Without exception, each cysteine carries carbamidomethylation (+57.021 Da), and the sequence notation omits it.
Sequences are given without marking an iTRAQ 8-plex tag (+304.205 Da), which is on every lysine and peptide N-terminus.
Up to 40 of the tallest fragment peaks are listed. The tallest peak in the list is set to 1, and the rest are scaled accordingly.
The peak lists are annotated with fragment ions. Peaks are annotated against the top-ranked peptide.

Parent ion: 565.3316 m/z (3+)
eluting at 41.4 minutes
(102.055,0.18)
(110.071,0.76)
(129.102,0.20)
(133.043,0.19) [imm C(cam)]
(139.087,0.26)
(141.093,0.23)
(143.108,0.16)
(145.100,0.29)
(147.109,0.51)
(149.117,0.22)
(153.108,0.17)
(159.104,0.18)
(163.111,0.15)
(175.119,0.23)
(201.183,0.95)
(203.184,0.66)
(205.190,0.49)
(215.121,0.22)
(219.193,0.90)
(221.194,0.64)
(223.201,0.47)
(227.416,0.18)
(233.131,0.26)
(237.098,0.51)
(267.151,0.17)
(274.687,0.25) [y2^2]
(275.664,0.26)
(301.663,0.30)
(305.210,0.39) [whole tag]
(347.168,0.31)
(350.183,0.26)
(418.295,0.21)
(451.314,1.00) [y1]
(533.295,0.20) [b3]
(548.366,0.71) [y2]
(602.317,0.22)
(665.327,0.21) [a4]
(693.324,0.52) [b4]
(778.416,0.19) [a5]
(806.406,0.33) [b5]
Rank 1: GGNCLLNIPK (prob. 99%)
Elemental formula: C60[13C]14H128N20[15N]2O20S; Precursor mass error: -4.5 ppm; Matched intensity: 27%; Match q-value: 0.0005; Order not fixed by the main ion series: G1-N3, L6-I8

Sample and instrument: In terms of species, the sample is from Capra hircus. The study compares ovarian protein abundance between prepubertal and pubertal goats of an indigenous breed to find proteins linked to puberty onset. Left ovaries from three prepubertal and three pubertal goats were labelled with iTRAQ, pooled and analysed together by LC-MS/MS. Sample details: strain: Anhui white goat; material: ovary; itraq mix: prepubertal and pubertal ovaries. Enzymatic digestion was performed using trypsin. Spectra from Q Exactive HF.